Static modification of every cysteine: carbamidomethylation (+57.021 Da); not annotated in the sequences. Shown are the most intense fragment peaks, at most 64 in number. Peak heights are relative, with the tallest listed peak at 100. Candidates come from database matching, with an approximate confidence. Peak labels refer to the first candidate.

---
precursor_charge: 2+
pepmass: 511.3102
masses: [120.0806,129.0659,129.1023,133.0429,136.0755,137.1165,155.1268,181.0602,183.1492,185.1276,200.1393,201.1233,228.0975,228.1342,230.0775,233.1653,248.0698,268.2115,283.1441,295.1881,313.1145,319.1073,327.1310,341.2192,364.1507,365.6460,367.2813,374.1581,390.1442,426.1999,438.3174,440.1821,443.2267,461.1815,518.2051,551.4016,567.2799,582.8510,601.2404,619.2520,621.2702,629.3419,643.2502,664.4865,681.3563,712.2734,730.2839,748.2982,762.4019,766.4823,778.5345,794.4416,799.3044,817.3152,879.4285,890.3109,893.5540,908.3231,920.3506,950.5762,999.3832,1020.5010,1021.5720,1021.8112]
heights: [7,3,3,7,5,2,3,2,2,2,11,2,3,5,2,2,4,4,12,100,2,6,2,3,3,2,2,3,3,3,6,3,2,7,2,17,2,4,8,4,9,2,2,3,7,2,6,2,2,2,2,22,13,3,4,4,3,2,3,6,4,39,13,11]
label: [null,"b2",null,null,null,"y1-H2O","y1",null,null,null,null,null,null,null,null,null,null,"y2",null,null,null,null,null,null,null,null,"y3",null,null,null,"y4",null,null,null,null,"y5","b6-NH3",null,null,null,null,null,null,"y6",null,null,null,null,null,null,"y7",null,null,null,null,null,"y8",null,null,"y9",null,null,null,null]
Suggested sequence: AGDNILAVLK[Label:13C(6)15N(2)]
Chance of being right: 90%
Mods: a heavy SILAC label on K10
Calculated mass: 1020.6059 Da
Mass error: -0.0 ppm
Explained intensity: 12%
Cleavages seen: 9 of 9
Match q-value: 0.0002
Species: Homo sapiens

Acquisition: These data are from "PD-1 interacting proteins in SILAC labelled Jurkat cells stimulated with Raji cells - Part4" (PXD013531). The sample material stems from Homo sapiens. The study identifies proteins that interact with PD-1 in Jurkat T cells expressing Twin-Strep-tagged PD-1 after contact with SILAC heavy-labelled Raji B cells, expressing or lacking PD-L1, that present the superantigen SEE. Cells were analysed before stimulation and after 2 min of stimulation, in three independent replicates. Recorded for this sample: strain: Jurkat T cells with heavy-labelled Raji B cells; material: PD-1-OST affinity-purified complexes from cell lysate; extract: Strep-Tactin affinity purification. Proteins were cut into peptides with trypsin. Run on Orbitrap Fusion Lumos. Processing: isotope clusters collapsed and converted to charge 1; other peaks left as measured.